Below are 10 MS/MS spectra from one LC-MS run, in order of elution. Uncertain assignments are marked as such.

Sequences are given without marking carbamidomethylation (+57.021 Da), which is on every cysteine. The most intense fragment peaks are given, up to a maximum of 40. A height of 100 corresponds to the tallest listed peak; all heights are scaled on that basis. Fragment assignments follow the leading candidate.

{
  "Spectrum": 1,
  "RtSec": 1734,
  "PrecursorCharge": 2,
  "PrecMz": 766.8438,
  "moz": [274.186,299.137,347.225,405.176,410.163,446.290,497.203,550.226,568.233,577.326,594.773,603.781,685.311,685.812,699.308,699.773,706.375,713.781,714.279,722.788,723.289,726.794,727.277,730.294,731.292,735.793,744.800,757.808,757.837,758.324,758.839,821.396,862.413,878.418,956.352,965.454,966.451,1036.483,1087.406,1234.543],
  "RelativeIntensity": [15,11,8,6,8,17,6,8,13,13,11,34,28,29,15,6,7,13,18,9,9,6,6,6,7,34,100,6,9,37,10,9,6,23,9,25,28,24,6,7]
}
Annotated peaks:
- 758.324: prec-NH3++
- 603.781: y12++
- 685.812: y13++ iso1
- 685.311: y13++
- 966.451: y9 iso1
- 965.454: y9
- 1036.483: y10
- 878.418: y8
- 446.290: y4
- 568.233: b5
- 577.326: y5
- 594.773: y12-H2O++
- 299.137: a2
- 757.837: prec-H2O++
- 956.352: b9
- 821.396: y7
- 347.225: y3
- 550.226: b5-H2O
- 410.163: b3
- 706.375: y6
- 497.203: b4
- 1087.406: b10
Ranked matches:
1. YYT[Dehydrated]SASGDEMVSLK, 0.60
2. YYTS[Dehydrated]ASGDEMVSLK, 0.30

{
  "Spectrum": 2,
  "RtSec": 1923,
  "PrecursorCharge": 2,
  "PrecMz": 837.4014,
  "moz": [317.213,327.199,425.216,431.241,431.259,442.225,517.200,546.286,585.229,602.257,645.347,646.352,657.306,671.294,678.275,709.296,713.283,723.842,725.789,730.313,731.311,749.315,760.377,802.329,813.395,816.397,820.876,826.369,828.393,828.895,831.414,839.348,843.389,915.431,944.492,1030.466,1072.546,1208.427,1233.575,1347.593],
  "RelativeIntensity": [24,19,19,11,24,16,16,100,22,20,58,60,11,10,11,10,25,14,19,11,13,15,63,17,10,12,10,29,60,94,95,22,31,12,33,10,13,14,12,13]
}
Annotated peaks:
- 546.286: y5
- 831.414: y8
- 828.895: prec-NH3++
- 760.377: y7
- 828.393: prec-H2O++
- 645.347: y6
- 944.492: y9
- 843.389: b7
- 826.369: b7-NH3
- 713.283: b6-NH3
- 317.213: y3
- 431.259: y4
- 585.229: b5-NH3
- 602.257: b5
- 327.199: b3
- 517.200: internal DCQL
- 442.225: b4
- 723.842: y13++
- 1347.593: y12
- 1072.546: y10
- 730.313: b6
- 813.395: y8-H2O
Ranked matches:
1. QVVDCQLADVN[Deamidated]NIGK, 0.90
2. QVVDCQLADVNN[Deamidated]IGK, 0.10
Elemental formula: C69H116N20O26S

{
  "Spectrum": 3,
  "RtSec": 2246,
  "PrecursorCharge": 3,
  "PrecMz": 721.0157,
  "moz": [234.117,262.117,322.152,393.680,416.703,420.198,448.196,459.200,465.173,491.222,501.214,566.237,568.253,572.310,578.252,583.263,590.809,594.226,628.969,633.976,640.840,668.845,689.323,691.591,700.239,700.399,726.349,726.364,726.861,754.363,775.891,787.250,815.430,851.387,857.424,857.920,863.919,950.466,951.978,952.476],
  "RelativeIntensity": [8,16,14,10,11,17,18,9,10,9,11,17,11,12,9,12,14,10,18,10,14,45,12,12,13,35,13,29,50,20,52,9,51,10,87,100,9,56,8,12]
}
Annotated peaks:
- 857.920: y15++ iso1
- 857.424: y15++
- 950.466: y16++
- 775.891: y14++
- 815.430: y7
- 726.861: y13++ iso1
- 668.845: y12++
- 700.399: y6
- 726.364: y13++
- 448.196: b3
- 420.198: a3
- 262.117: b2
- 590.809: y10++
- 952.476: y8
- 594.226: b4-NH3
- 633.976: y16+++
- 234.117: a2
Ranked matches:
1. FNWYVDGVEVHN[Deamidated]AQTKPR, 0.90
Elemental formula: C98H141N27O29

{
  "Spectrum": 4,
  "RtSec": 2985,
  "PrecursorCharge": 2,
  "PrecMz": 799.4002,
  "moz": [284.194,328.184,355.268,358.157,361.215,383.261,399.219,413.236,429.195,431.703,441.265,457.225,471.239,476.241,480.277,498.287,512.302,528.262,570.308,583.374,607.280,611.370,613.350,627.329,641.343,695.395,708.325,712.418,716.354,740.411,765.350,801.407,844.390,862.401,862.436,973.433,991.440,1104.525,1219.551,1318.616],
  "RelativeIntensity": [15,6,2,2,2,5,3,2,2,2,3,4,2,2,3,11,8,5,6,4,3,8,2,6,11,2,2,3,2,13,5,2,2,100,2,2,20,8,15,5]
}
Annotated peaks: no ion series assigned
Ranked matches: not identified

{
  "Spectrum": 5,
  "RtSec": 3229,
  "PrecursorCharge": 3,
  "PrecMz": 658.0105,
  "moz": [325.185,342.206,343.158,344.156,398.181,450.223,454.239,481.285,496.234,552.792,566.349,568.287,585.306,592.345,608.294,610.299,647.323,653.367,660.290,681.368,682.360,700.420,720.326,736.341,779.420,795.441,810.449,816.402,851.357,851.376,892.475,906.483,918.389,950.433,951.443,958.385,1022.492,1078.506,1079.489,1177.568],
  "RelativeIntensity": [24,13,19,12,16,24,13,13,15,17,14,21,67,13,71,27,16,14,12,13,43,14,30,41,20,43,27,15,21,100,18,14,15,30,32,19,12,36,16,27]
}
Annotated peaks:
- 851.376: y8
- 608.294: y6
- 585.306: b5
- 795.441: b7
- 682.360: b6
- 1078.506: y11
- 1177.568: y12
- 450.223: y4
- 325.185: b3-NH3
- 568.287: b5-NH3
- 343.158: internal VDQ
- 454.239: internal WGPL
- 342.206: b3
Ranked matches:
1. K[Carbamyl]AVWGPLVGAVDQGTSSTR, 0.30
2. [Carbamyl]-KAVWGPLVGAVDQGTSSTR, 0.10
3. something else, 0.60

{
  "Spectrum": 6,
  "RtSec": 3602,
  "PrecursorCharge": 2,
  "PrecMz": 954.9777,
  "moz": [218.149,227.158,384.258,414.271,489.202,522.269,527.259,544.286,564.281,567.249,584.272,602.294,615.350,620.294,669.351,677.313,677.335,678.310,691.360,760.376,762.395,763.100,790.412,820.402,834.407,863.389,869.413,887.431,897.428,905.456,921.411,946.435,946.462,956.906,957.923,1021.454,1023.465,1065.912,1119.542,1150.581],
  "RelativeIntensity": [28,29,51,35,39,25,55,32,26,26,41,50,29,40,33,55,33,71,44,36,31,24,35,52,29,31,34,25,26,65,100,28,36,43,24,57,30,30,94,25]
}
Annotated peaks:
- 1119.542: y10
- 905.456: b7
- 527.259: b4-NH3
- 384.258: b3
- 691.360: b5
- 946.462: prec-NH3++
- 790.412: b6
- 544.286: b4
- 887.431: b7-H2O
Ranked matches:
1. K[Carbamyl]VICFVDVSTLNVEDK, 0.40
2. something else, 0.60

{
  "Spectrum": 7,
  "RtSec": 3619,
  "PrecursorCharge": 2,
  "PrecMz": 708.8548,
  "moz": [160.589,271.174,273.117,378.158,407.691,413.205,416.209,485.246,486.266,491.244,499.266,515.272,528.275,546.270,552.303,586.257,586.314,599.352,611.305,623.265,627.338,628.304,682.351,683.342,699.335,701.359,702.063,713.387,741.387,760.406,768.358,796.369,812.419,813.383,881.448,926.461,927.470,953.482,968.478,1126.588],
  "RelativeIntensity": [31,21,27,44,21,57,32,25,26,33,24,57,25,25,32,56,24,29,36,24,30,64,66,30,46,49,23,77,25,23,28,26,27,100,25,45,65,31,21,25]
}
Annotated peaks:
- 813.383: b8
- 682.351: b7
- 413.205: b4
- 926.461: b9
- 378.158: y4
- 611.305: b6
- 491.244: y5
- 273.117: y3-H2O
- 796.369: b8-NH3
- 1126.588: b11
- 586.314: y6-H2O
- 271.174: a3
Ranked matches:
1. NIANPTAMLLSASN, 0.90
Elemental formula: C59H101N17O21S

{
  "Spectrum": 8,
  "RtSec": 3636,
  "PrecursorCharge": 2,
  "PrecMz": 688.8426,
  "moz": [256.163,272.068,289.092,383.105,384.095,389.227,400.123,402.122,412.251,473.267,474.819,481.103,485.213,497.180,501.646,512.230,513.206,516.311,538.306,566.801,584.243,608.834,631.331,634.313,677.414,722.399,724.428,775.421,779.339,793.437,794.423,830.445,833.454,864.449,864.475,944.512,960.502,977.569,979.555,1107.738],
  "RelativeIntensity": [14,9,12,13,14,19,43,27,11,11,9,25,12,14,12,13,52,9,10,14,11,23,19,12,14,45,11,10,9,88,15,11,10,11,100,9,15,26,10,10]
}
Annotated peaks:
- 864.475: y8
- 793.437: y7
- 513.206: b4
- 722.399: y6
- 400.123: b3
- 608.834: y11++
- 256.163: internal LAA
- 289.092: b2
- 485.213: a4
- 584.243: b5
- 775.421: y7-H2O
- 272.068: b2-NH3
Ranked matches:
1. CQQ[Ammonia-loss]LAAYGILEK, 0.65
2. CQ[Ammonia-loss]QLAAYGILEK, 0.10
3. something else, 0.25

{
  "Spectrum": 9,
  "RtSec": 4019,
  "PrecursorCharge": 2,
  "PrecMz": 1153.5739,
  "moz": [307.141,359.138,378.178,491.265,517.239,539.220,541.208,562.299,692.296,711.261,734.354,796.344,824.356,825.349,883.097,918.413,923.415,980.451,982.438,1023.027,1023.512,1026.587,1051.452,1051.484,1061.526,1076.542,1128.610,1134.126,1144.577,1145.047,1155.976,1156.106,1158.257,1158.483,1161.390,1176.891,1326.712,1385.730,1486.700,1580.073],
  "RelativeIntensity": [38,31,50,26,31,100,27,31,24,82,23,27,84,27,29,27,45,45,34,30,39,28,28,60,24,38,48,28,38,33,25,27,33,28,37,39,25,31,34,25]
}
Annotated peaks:
- 539.220: b5
- 824.356: b8
- 711.261: b7
- 1051.484: b11
- 378.178: y3
- 923.415: b9
- 980.451: b10
- 307.141: y2
- 1144.577: prec-H2O++
- 1486.700: b16-NH3
- 1145.047: prec-NH3++
- 562.299: y5
- 1023.027: y22++
- 491.265: y4
- 1326.712: y14
Ranked matches:
1. NFYGGN[Deamidated]GIVGAQGPLGAGIALACK, 0.80
2. N[Deamidated]FYGGNGIVGAQGPLGAGIALACK, 0.05
3. something else, 0.15

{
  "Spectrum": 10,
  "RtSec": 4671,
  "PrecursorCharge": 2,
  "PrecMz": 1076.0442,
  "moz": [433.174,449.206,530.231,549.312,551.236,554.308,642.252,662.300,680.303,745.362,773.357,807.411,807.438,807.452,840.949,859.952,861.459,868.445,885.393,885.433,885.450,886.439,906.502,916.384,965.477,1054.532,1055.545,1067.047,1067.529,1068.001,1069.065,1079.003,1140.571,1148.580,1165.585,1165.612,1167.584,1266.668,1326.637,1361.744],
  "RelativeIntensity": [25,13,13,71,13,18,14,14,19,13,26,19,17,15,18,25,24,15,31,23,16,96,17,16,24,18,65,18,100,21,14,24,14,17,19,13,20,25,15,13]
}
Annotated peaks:
- 1067.529: prec-NH3++
- 549.312: y5
- 1266.668: y11
- 859.952: y15++
- 965.477: y18-NH3++
- 1067.047: prec-H2O++
- 906.502: y8
- 1148.580: y10-NH3
- 885.450: b9
- 807.452: y7
- 1326.637: b13-H2O
- 642.252: b7-NH3
- 530.231: b6
- 1165.612: y10
- 1361.744: y12-H2O
Ranked matches:
1. FGGGNPELLTQMVSK[Carbamyl]GFLGR, 0.40
2. something else, 0.60

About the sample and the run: Recorded for this sample: organism: Macaca fascicularis; material: sperm. Proteolytic enzyme: trypsin. The instrument in this experiment was timsTOF Pro.